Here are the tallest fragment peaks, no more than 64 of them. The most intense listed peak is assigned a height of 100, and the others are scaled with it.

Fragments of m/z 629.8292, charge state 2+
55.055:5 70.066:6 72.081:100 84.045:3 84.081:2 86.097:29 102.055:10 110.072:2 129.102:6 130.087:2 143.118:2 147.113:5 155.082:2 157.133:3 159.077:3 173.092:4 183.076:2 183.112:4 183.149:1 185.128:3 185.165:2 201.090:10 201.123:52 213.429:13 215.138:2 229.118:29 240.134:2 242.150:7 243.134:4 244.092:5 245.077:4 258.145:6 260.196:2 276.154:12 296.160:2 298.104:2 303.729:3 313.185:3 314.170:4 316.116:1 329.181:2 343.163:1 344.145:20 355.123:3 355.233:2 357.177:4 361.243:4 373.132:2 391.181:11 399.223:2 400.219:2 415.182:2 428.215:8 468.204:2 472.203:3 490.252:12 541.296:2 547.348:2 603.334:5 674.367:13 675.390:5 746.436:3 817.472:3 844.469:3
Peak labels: 72.081 [immonium V]; 84.045 [immonium E-H2O]; 84.081 [immonium K-NH3]; 86.097 [immonium L/I]; 102.055 [immonium E]; 129.102 [y1-H2O]; 130.087 [y1-NH3]; 147.113 [y1]; 157.133 [int IA-CO]; 185.128 [int IA]; 201.123 [a2]; 229.118 [b2]; 242.150 [int AGI]; 244.092 [int DAG]; 245.077 [int ED]; 258.145 [y2-H2O]; 276.154 [y2]; 298.104 [int EDA-H2O]; 313.185 [int AGIA]; 316.116 [int EDA]; 344.145 [b3]; 355.233 [int GIAI]; 357.177 [int DAGI]; 373.132 [int EDAG]; 391.181 [y3]; 399.223 [int AIVD]; 415.182 [b4]; 472.203 [b5]; 490.252 [y4]; 603.334 [y5]; 674.367 [y6]; 844.469 [y8]
Possible identities:
* VEDAGIAIVDEK (almost certain, 99%)
PTMs: none; Calculated monoisotopic mass: 1257.6452 Da; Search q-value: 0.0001; Organism: Fructobacillus tropaeoli; Observed mass: 1257.644 Da; Order not shown by the fragments: V1-E2
Probably mixed in: EALEAAGASVTLK, 2+, precursor 630.35. Ions: 260.196 [y2]; 314.170 [b3]; 361.243 [y3]; 746.436 [y8]; 817.472 [y9]

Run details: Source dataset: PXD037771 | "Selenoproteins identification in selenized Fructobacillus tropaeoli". The sample originates from Fructobacillus tropaeoli. The study examines how the lactic acid bacterium Fructobacillus tropaeoli CRL 2034 makes selenoproteins. Cells were grown with 0 or 5 ppm selenium, and their cell-free extracts were separated by size-exclusion chromatography with selenium detection by ICP-MS. The main selenium peak was then digested and analysed by shotgun proteomics. Recorded for this sample: strain: CRL 2034; material: cell-free extract; medium: MRSf; time: 24 h growth; extract: size-exclusion chromatography selenium peak fraction, trypsin digest. The peptides result from digestion with trypsin. Mass spectrometer Q Exactive HF, fragmentation HCD.